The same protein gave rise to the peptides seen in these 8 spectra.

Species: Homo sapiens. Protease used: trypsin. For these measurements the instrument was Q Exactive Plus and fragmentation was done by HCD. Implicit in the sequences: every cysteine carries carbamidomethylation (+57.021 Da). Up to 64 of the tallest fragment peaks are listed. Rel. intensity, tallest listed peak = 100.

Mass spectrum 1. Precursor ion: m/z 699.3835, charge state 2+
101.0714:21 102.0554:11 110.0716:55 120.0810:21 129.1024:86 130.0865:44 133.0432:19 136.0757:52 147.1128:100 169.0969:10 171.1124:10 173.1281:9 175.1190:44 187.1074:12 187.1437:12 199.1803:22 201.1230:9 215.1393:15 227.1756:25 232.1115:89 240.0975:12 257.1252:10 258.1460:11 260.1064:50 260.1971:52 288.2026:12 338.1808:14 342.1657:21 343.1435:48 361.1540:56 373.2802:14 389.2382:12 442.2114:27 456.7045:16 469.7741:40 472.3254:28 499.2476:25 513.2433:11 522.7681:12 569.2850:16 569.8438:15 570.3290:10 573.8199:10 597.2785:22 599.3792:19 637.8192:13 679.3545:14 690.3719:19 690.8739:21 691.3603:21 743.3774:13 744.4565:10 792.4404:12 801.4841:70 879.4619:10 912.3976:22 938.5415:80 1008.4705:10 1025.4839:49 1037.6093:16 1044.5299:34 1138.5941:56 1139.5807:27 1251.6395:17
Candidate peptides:
1. CVTVHGSNGLLIK (0.99)
Annotation: 147.11 (y1), 260.20 (y2), 373.28 (y3), 744.46 (y7), 801.48 (y8), 938.54 (y9), 469.77 (y9^2), 1037.61 (y10), 260.11 (b2), 361.15 (b3), 597.28 (b5), 912.40 (b9), 456.70 (b9^2), 1025.48 (b10), 513.24 (b10^2), 1251.64 (b12), 129.10 (y1-18), 130.09 (y1-17), 343.14 (b3-18), 442.21 (b4-18), 133.04 (a1), 232.11 (a2), 569.29 (a5), 690.37 (precursor-18^2), 690.87 (precursor-17^2), 171.11 (internal GL), 173.13 (internal VT-28), 199.18 (internal LL-28), 201.12 (internal VT), 227.18 (internal LL), 338.18 (internal TVH), 110.07 (Imm-H)

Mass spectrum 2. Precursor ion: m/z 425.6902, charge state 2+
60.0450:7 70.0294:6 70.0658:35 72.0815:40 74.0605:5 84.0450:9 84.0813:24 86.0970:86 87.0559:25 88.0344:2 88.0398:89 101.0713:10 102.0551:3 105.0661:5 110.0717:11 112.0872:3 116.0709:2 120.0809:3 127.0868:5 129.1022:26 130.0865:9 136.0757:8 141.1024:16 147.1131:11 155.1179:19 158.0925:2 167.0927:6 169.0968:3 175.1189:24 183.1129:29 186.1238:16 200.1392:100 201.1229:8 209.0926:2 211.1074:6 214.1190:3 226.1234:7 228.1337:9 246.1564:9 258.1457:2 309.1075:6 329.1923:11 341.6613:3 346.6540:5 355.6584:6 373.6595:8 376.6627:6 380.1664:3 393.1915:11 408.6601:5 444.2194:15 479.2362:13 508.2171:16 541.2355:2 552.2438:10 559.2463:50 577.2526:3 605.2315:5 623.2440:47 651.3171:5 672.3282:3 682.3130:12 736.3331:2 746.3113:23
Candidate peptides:
1. NLDDM(+15.99)AR (0.99)
Annotation: 175.12 (y1), 246.16 (y2), 393.19 (y3), 508.22 (y4), 623.24 (y5), 736.33 (y6), 228.13 (b2), 605.23 (b5), 158.09 (y1-17), 329.19 (y3-64), 444.22 (y4-64), 559.25 (y5-64), 672.33 (y6-64), 211.11 (b2-17), 87.06 (a1), 200.14 (a2), 86.10 (Imm-L/I), 88.04 (Imm-D), 112.09 (Imm-R-17)

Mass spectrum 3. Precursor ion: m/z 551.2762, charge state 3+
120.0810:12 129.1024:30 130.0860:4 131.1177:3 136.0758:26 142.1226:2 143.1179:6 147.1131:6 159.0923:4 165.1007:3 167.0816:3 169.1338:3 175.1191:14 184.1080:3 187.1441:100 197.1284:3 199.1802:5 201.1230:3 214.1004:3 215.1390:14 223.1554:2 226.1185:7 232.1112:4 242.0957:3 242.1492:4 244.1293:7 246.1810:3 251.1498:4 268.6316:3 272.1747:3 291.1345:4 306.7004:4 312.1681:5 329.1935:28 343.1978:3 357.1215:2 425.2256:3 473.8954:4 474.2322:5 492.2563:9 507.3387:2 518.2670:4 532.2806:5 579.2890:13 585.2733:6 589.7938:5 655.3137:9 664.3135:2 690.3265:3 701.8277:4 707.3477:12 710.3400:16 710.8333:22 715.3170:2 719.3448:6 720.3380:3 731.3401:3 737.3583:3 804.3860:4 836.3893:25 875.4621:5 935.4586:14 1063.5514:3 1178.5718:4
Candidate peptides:
1. TLQMDKVEQSYPGR (0.99)
Annotation: 175.12 (y1), 329.19 (y3), 165.10 (y3^2), 492.26 (y4), 579.29 (y5), 707.35 (y6), 836.39 (y7), 935.46 (y8), 1063.55 (y9), 532.28 (y9^2), 1178.57 (y10), 589.79 (y10^2), 655.31 (y11^2), 719.34 (y12^2), 215.14 (b2), 343.20 (b3), 312.17 (y3-17), 690.33 (y6-17), 710.34 (y12-18^2), 197.13 (b2-18), 187.14 (a2), 242.15 (internal LQ), 244.13 (internal DK), 136.08 (Imm-Y)

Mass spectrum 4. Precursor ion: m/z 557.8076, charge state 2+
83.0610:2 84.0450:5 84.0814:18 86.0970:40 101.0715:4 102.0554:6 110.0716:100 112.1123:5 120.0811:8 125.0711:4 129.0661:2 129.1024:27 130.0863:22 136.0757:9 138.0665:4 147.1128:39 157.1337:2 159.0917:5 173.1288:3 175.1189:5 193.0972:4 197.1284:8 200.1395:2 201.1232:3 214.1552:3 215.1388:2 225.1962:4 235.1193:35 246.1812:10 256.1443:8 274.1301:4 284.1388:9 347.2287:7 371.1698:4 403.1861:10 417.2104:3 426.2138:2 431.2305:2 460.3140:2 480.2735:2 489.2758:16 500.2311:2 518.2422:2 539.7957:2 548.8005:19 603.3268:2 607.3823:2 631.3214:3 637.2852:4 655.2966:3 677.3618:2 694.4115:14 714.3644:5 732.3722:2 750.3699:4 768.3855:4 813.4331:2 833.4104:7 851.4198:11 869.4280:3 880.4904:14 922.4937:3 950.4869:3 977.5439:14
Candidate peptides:
1. HPWSFLTVK (0.99)
Annotation: 147.11 (y1), 246.18 (y2), 347.23 (y3), 460.31 (y4), 607.38 (y5), 694.41 (y6), 880.49 (y7), 977.54 (y8), 489.28 (y8^2), 235.12 (b2), 655.30 (b5), 768.39 (b6), 869.43 (b7), 129.10 (y1-18), 130.09 (y1-17), 480.27 (y8-18^2), 403.19 (b3-18), 637.29 (b5-18), 750.37 (b6-18), 851.42 (b7-18), 426.21 (b7-18^2), 950.49 (b8-18), 548.80 (precursor-18^2), 173.13 (internal TV-28), 197.13 (internal LT-18), 201.12 (internal TV), 215.14 (internal LT), 256.14 (internal PW-28), 284.14 (internal PW), 371.17 (internal PWS), 518.24 (internal PWSF), 631.32 (internal PWSFL), 732.37 (internal PWSFLT), 84.08 (Imm-K-17), 86.10 (Imm-L/I), 110.07 (Imm-H), 120.08 (Imm-F), 159.09 (Imm-W)

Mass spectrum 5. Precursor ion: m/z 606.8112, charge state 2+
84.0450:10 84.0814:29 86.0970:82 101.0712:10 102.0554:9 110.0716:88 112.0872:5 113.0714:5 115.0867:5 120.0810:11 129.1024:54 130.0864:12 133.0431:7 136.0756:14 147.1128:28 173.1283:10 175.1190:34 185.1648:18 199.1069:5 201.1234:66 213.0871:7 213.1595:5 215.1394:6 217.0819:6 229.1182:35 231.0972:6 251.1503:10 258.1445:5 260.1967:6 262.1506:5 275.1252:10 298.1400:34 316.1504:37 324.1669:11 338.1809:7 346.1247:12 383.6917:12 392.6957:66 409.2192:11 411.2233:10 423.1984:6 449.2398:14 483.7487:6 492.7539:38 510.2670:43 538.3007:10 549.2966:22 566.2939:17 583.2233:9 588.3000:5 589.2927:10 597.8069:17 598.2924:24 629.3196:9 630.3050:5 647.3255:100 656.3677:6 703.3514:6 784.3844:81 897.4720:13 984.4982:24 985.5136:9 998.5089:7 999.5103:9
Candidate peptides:
1. DLSIHHTFSR (0.99)
Annotation: 175.12 (y1), 262.15 (y2), 409.22 (y3), 510.27 (y4), 647.33 (y5), 324.17 (y5^2), 784.38 (y6), 392.70 (y6^2), 897.47 (y7), 449.24 (y7^2), 984.50 (y8), 492.75 (y8^2), 549.30 (y9^2), 229.12 (b2), 316.15 (b3), 566.29 (b5), 703.35 (b6), 629.32 (y5-18), 630.31 (y5-17), 383.69 (y6-18^2), 483.75 (y8-18^2), 298.14 (b3-18), 411.22 (b4-18), 201.12 (a2), 538.30 (a5), 597.81 (precursor-18^2), 598.29 (precursor-17^2), 251.15 (internal IH), 275.13 (internal HH), 338.18 (internal SIH), 86.10 (Imm-L/I), 110.07 (Imm-H), 112.09 (Imm-R-17), 120.08 (Imm-F)

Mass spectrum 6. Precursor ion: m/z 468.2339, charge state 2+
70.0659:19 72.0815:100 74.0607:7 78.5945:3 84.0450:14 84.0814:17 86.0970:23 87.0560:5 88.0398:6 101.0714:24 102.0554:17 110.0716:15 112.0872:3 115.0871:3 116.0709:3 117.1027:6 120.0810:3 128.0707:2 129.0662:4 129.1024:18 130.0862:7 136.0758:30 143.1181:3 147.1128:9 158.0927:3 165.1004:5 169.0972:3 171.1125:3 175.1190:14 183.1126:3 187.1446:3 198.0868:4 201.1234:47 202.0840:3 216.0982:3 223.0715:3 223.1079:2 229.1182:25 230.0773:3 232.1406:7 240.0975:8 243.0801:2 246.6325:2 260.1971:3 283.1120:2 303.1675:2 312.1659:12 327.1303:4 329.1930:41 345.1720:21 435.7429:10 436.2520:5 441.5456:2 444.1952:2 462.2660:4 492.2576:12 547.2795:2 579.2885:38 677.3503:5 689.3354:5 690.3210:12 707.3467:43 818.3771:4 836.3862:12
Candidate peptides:
1. VEQSYPGR (0.99)
Annotation: 175.12 (y1), 232.14 (y2), 329.19 (y3), 492.26 (y4), 246.63 (y4^2), 579.29 (y5), 707.35 (y6), 836.39 (y7), 229.12 (b2), 158.09 (y1-17), 312.17 (y3-17), 689.34 (y6-18), 690.32 (y6-17), 345.17 (y6-18^2), 818.38 (y7-18), 201.12 (a2), 198.09 (internal QS-18), 216.10 (internal QS), 70.07 (Imm-P), 72.08 (Imm-V), 84.05 (Imm-E-18), 101.07 (Imm-Q), 102.06 (Imm-E), 112.09 (Imm-R-17), 136.08 (Imm-Y)

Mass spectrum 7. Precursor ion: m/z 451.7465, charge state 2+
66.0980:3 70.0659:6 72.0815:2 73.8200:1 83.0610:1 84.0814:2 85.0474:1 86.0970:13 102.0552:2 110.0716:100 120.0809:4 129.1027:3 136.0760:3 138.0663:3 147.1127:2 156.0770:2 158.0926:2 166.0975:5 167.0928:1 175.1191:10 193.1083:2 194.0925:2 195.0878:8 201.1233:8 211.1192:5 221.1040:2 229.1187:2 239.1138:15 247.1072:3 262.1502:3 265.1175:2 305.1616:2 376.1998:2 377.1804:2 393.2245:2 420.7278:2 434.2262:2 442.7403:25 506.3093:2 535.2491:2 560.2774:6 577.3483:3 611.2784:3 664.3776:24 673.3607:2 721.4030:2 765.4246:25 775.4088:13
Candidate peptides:
1. HTSALAFR (0.99)
Annotation: 175.12 (y1), 393.22 (y3), 506.31 (y4), 577.35 (y5), 664.38 (y6), 765.42 (y7), 239.11 (b2), 158.09 (y1-17), 305.16 (y2-17), 376.20 (y3-17), 221.10 (b2-18), 211.12 (a2), 442.74 (precursor-18^2), 86.10 (Imm-L/I), 110.07 (Imm-H), 120.08 (Imm-F)

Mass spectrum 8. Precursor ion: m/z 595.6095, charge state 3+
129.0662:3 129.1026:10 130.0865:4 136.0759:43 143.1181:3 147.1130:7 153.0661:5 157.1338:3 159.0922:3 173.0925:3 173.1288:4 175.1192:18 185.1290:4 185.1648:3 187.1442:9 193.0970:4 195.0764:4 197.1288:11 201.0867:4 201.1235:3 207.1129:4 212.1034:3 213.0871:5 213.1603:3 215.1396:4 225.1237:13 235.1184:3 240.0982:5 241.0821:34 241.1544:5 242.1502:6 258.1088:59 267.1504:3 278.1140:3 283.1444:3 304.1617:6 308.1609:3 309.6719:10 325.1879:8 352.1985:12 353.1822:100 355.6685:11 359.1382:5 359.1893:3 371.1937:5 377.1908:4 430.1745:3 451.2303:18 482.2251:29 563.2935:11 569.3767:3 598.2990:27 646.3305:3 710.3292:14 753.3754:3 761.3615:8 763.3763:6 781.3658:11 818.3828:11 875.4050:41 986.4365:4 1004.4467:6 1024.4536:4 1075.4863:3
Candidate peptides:
1. TLHPGGM(+15.99)AEGGYFFER (0.99)
Annotation: 175.12 (y1), 304.16 (y2), 451.23 (y3), 598.30 (y4), 761.36 (y5), 818.38 (y6), 875.41 (y7), 1004.45 (y8), 1075.49 (y9), 215.14 (b2), 352.20 (b3), 563.29 (b6), 710.33 (b7), 355.67 (b7^2), 781.37 (b8), 1024.45 (b11), 986.44 (y8-18), 197.13 (b2-18), 646.33 (b7-64), 187.14 (a2), 753.38 (a8), 173.09 (internal AE-28), 201.09 (internal AE), 212.10 (internal PGG), 235.12 (internal HP), 240.10 (internal AEG-18), 258.11 (internal AEG), 278.11 (internal GGY), 359.14 (internal PGGM(+15.99)), 430.17 (internal PGGM(+15.99)A), 136.08 (Imm-Y)

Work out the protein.
Cell migration-inducing and hyaluronan-binding protein (CEMIP, Q8WUJ3).

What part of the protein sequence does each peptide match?
TLHPGGMAEGGYFFER (167-182), NLDDMAR (243-249), HPWSFLTVK (267-275), DLSIHHTFSR (579-588), CVTVHGSNGLLIK (589-601), HTSALAFR (902-909), TLQMDKVEQSYPGR (1113-1126), VEQSYPGR (1119-1126).

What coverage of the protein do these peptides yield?
In residues: 77 of 1361, or 6%.